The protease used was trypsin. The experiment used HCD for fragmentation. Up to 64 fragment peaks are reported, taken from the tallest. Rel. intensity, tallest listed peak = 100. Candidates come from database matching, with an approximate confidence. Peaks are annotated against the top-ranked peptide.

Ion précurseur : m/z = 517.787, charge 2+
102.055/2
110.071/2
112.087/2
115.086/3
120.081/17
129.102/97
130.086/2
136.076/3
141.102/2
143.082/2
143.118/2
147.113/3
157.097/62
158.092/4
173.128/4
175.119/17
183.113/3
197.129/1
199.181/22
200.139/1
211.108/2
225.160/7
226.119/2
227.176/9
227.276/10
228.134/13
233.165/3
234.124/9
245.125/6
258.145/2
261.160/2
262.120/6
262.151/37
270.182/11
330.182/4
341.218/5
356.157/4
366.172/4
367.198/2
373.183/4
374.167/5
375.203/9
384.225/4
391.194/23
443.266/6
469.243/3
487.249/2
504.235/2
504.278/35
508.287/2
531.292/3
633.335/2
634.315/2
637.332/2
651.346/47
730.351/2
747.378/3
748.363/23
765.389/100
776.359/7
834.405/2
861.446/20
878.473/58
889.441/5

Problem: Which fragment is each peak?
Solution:
175.119: y1+
262.151: y2+
391.194: y3+
504.278: y4+
651.346: y5+
765.389: y6+
878.473: y7+
157.097: b1+
270.182: b2+
384.225: b3+
531.292: b4+
158.092: y1-NH3+
245.125: y2-NH3+
373.183: y3-H2O+
374.167: y3-NH3+
487.249: y4-NH3+
633.335: y5-H2O+
634.315: y5-NH3+
747.378: y6-H2O+
748.363: y6-NH3+
861.446: y7-NH3+
367.198: b3-NH3+
129.102: a1+
200.139: internal LN-CO
228.134: internal LN
233.165: internal FL-CO
234.124: internal NF-CO
261.160: internal FL
262.120: internal NF
375.203: internal LNF
102.055: immonium E
112.087: immonium R-NH3
120.081: immonium F

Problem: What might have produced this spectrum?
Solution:
1) [Carbamyl]-LLNFLESR: high, 90%

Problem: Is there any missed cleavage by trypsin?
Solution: None.

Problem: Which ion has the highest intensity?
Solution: m/z 765.389 = y6+; the last 6 residues (NFLESR), charge 1+.